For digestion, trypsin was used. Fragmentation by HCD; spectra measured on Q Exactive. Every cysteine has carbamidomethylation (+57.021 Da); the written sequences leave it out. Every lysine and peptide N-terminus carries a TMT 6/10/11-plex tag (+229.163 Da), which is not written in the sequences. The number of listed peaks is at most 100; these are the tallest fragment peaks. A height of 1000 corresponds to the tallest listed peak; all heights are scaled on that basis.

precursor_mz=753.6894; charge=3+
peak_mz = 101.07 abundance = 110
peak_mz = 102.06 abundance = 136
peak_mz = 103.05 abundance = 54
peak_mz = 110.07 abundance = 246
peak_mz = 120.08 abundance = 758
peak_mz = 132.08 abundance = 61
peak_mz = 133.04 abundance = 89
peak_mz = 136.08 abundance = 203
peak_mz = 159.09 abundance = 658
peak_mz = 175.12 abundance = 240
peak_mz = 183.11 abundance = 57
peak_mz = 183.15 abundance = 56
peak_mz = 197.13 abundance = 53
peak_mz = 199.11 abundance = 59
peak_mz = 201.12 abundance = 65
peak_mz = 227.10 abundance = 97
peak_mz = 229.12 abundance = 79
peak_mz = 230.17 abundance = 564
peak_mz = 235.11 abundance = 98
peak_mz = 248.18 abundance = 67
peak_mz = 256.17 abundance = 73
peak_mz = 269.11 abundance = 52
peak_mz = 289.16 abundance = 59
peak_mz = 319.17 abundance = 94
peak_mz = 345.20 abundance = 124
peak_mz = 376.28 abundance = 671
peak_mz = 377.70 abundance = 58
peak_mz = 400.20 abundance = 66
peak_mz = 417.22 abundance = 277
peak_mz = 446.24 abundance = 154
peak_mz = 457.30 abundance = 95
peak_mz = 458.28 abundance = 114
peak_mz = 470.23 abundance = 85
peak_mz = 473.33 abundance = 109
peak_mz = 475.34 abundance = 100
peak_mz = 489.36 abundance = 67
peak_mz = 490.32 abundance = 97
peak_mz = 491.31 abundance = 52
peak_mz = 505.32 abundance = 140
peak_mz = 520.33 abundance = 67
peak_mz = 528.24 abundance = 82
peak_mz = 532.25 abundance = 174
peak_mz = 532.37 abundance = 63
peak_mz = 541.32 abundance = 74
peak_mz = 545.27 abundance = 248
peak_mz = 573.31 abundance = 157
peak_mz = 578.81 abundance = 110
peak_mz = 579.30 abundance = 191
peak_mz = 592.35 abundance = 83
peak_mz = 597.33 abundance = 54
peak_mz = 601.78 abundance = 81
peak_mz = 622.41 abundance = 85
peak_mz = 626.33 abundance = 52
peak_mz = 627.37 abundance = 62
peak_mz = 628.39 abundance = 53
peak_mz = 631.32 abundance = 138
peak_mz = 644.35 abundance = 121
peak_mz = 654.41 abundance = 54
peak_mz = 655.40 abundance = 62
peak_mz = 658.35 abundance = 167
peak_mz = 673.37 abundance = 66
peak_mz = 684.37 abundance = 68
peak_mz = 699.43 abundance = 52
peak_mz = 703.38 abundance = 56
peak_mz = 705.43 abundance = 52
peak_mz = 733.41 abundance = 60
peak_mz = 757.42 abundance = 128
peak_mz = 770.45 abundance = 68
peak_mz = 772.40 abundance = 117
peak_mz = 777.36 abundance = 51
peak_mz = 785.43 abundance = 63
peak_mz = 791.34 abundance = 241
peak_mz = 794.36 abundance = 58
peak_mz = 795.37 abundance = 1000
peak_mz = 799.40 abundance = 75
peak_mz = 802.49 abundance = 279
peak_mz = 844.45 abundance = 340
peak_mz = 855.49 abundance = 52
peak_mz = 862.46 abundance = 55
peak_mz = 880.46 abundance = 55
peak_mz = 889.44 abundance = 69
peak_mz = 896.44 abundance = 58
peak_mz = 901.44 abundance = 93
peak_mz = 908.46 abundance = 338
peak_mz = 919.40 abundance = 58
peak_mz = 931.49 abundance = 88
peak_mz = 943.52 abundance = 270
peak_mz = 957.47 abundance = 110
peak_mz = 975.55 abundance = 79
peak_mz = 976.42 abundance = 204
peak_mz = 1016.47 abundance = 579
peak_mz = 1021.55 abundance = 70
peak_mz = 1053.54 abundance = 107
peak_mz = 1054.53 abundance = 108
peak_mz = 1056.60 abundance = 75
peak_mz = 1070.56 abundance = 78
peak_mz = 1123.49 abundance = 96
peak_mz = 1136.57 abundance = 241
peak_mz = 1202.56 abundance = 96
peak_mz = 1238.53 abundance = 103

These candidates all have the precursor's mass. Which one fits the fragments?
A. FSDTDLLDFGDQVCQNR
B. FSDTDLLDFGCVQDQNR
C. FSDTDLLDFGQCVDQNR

(C)

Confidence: very high, 99%
Marked peaks: 101.07 = immonium Q | 120.08 = immonium F | 133.04 = immonium C(cam) | 175.12 = y1 | 230.17 = whole tag | 289.16 = y2 | 400.20 = y3-NH3 | 417.22 = y3 | 532.25 = y4 | 579.30 = b3 | 631.32 = y5 | 777.36 = b5-H2O | 791.34 = y6 | 795.37 = b5 | 880.46 = a6 | 908.46 = b6 | 919.40 = y7 | 976.42 = y8 | 1021.55 = b7 | 1123.49 = y9 | 1136.57 = b8 | 1238.53 = y10